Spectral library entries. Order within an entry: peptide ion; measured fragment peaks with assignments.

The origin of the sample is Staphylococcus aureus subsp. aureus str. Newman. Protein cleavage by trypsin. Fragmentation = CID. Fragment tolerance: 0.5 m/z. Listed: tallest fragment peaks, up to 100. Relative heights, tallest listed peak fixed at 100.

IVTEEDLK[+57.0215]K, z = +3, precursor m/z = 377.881
129.16	1	?
185.13	10	a2
201.01	1	?
213.09	9	b2
223.26	4	y3(2+)
249.26	1	?
262.21	1	?
265.97	2	?
277.14	1	?
280.90	2	?
286.95	3	?
289.64	1	?
297.70	1	?
314.24	1	?
319.13	1	?
320.37	1	?
322.22	1	?
329.58	3	?
332.35	2	?
333.23	1	?
336.16	1	?
341.82	1	?
345.58	1	?
346.98	3	?
348.88	1	?
349.84	2	?
351.64	3	?
352.81	1	?
355.40	2	?
356.60	4	?
357.34	1	?
358.48	2	?
359.40	2	?
360.25	8	?
361.22	2	?
362.76	6	?
364.56	1	?
365.61	3	?
366.48	1	?
368.07	1	?
369.04	8	?
369.85	2	?
371.19	3	?
372.01	8	prec-H2O(3+)
400.50	2	?
409.84	3	y6(2+)
418.40	4	?
433.89	1	?
435.32	1	?
437.70	1	?
445.67	1	?
448.40	1	?
451.30	1	?
452.13	1	?
455.15	2	?
459.01	2	?
460.35	100	y7(2+)
469.65	1	?
488.22	1	?
492.66	1	?
493.57	2	?
500.92	6	?
501.86	2	?
509.96	19	y8(2+)
598.31	2	?
602.32	2	?
687.38	1	?
689.52	1	?
Reliability: fairly confident